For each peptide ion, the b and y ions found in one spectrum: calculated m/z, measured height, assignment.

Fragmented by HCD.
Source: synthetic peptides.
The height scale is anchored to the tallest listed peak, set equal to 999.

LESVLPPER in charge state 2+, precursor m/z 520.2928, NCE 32
175.119   104 = y1
243.134   345 = b2
249.637   58 = y4(2+)
304.162   5 = y2
306.179   24 = y5(2+)
330.166   154 = b3
429.234   59 = b4
498.267   999 = y4
542.318   14 = b5
611.351   844 = y5
710.420   91 = y6
797.452   553 = y7
926.494   60 = y8

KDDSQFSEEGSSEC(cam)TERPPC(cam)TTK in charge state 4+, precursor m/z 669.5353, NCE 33
147.113   85 = y1
244.129   40 = b2
248.160   91 = y2
287.627   32 = b5(2+)
349.208   71 = y3
359.156   63 = b3
361.161   16 = b6(2+)
404.677   71 = b7(2+)
417.194   13 = y10(3+)
430.226   19 = y7(2+)
469.199   13 = b8(2+)
489.219   13 = y12(3+)
494.748   23 = y8(2+)
509.239   20 = y4
545.271   83 = y9(2+)
562.231   16 = b10(2+)
574.247   463 = b5
606.292   47 = y5
625.287   314 = y10(2+)
652.275   24 = y17(3+)
658.266   22 = b17(3+)
689.808   206 = y11(2+)
703.344   303 = y6
721.315   334 = b6
733.324   375 = y12(2+)
776.840   264 = y13(2+)
805.351   999 = y14(2+)
808.347   152 = b7
859.445   77 = y7
869.872   468 = y15(2+)
934.393   196 = y16(2+)
937.390   178 = b8
977.909   127 = y17(2+)
988.488   52 = y8
1066.432   25 = b9
1089.536   59 = y9
1123.454   29 = b10
1249.566   65 = y10
1378.609   19 = y11
1465.641   19 = y12

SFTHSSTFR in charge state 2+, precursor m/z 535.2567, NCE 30
175.119   86 = y1
235.108   286 = b2
322.187   17 = y2
336.155   71 = b3
367.683   719 = y6(2+)
418.206   675 = y7(2+)
423.235   39 = y3
473.214   81 = b4
491.741   120 = y8(2+)
510.267   239 = y4
560.246   60 = b5
597.299   999 = y5
734.358   559 = y6
748.326   13 = b7
835.406   560 = y7

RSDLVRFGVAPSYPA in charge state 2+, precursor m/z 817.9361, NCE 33
187.108   999 = y2
244.140   84 = b2
350.171   276 = y3
359.167   845 = b3
534.256   290 = y5
551.312   232 = b10(2+)
605.293   90 = y6
643.354   232 = b12(2+)
724.886   600 = b13(2+)
727.421   104 = b6
773.412   208 = b14(2+)
1163.621   83 = y11
1276.705   557 = y12

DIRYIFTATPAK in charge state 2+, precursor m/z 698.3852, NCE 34
147.113   332 = y1
218.150   188 = y2
229.118   23 = b2
315.203   999 = y3
385.219   49 = b3
404.721   8 = b6(2+)
416.250   103 = y4
455.245   35 = b7(2+)
487.287   19 = y5
490.764   15 = b8(2+)
541.287   23 = b9(2+)
548.283   21 = b4
584.330   14 = y10(2+)
588.335   24 = y6
589.814   4 = b10(2+)
625.332   4 = b11(2+)
640.872   360 = y11(2+)
661.367   59 = b5
735.404   28 = y7
808.435   72 = b6
848.488   11 = y8
909.483   64 = b7
980.520   141 = b8
1011.551   19 = y9
1081.568   296 = b9
1178.620   4 = b10
1249.658   32 = b11

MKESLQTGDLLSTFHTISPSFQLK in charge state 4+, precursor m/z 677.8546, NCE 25
147.113   39 = y1
260.143   38 = b2
260.197   27 = y2
359.184   107 = b6(2+)
360.208   80 = y6(2+)
388.255   14 = y3
389.185   16 = b3
403.724   40 = y7(2+)
409.707   48 = b7(2+)
438.218   47 = b8(2+)
476.217   21 = b4
495.732   155 = b9(2+)
535.959   28 = y14(3+)
552.274   87 = b10(2+)
573.654   12 = y15(3+)
579.319   75 = y10(2+)
589.301   85 = b5
597.298   20 = b16(3+)
608.816   41 = b11(2+)
622.356   20 = y5
652.332   42 = b12(2+)
652.854   71 = y11(2+)
664.686   18 = y18(3+)
696.354   30 = b19(3+)
703.377   130 = y12(2+)
707.372   32 = y19(3+)
717.360   112 = b6
719.409   141 = y6
746.893   999 = y13(2+)
774.388   16 = b21(3+)
803.435   637 = y14(2+)
806.441   132 = y7
818.408   41 = b7
844.919   19 = b15(2+)
859.790   39 = y23(3+)
859.977   154 = y15(2+)
875.429   26 = b8
895.443   26 = b16(2+)
917.491   173 = y16(2+)
919.525   57 = y8
946.002   187 = y17(2+)
990.456   166 = b9
996.525   247 = y18(2+)
1020.572   52 = y9
1103.540   94 = b10
1157.631   15 = y10

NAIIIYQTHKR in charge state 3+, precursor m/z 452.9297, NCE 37
175.119   597 = y1
186.087   341 = b2
299.171   191 = b3
303.214   138 = y2
335.193   45 = y5(2+)
416.725   383 = y6(2+)
440.273   190 = y3
473.267   254 = y7(2+)
529.809   94 = y8(2+)
541.320   430 = y4
669.379   558 = y5
688.403   28 = b6
832.442   999 = y6
945.526   432 = y7
1058.611   55 = y8

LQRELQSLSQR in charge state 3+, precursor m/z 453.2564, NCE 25
175.119   66 = y1
195.608   7 = y3(2+)
242.150   95 = b2
252.150   49 = y4(2+)
264.150   36 = b4(2+)
295.666   29 = y5(2+)
303.178   67 = y2
320.692   88 = b5(2+)
359.696   21 = y6(2+)
384.722   203 = b6(2+)
390.210   715 = y3
398.251   18 = b3
428.238   110 = b7(2+)
484.780   6 = b8(2+)
503.294   286 = y4
527.294   155 = b4
528.296   42 = b9(2+)
558.810   373 = y9(2+)
590.326   999 = y5
592.325   19 = b10(2+)
622.839   450 = y10(2+)
640.378   283 = b5
718.384   127 = y6
768.436   120 = b6
855.468   108 = b7
968.552   6 = b8

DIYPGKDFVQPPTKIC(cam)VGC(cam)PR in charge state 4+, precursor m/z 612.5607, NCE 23
175.119   10 = y1
229.118   210 = b2
392.182   128 = b3
396.539   9 = y10(3+)
428.890   165 = y11(3+)
468.727   35 = b8(2+)
489.224   14 = y4
489.234   14 = b4
504.599   26 = y13(3+)
518.261   28 = b9(2+)
545.778   12 = y9(2+)
582.290   36 = b10(2+)
594.305   121 = y10(2+)
634.662   24 = y16(3+)
642.831   999 = y11(2+)
653.669   36 = y17(3+)
653.673   36 = b17(3+)
674.351   13 = b6
686.020   997 = y18(3+)
706.860   77 = y12(2+)
740.375   456 = y19(3+)
887.442   18 = y15(2+)
936.446   61 = b8
1035.515   41 = b9
1163.573   13 = b10

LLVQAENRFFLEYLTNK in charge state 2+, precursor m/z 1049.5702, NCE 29
147.113   192 = y1
227.175   577 = b2
261.156   843 = y2
326.244   118 = b3
362.203   999 = y3
454.302   61 = b4
475.287   366 = y4
525.340   80 = b5
536.301   90 = b9(2+)
609.835   206 = b10(2+)
638.351   602 = y5
666.377   237 = b11(2+)
722.883   55 = y11(2+)
730.898   575 = b12(2+)
767.393   191 = y6
787.404   48 = y12(2+)
812.430   212 = b13(2+)
880.477   177 = y7
886.952   171 = y14(2+)
919.496   126 = b15(2+)
924.526   170 = b8
936.486   274 = y15(2+)
993.028   72 = y16(2+)
1027.546   218 = y8
1071.595   186 = b9
1174.614   80 = y9
1218.663   280 = b10
1330.715   51 = y10
1331.747   410 = b11
1444.758   110 = y11
1460.790   863 = b12
1573.801   89 = y12
1623.853   502 = b13
1644.838   98 = y13
1736.937   545 = b14
1772.897   79 = y14
1837.985   207 = b15

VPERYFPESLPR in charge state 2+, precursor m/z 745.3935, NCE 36
175.119   325 = y1
197.128   98 = b2
272.172   399 = y2
326.171   61 = b3
385.256   90 = y3
396.706   24 = b6(2+)
445.232   22 = b7(2+)
472.288   862 = y4
482.272   249 = b4
509.753   90 = b8(2+)
553.269   25 = b9(2+)
582.812   705 = y9(2+)
601.330   93 = y5
645.336   76 = b5
647.333   66 = y10(2+)
695.859   303 = y11(2+)
698.383   999 = y6
792.404   295 = b6
845.452   526 = y7
1008.515   794 = y8
1018.499   549 = b8
1105.531   417 = b9
1218.615   372 = b10
1315.668   65 = b11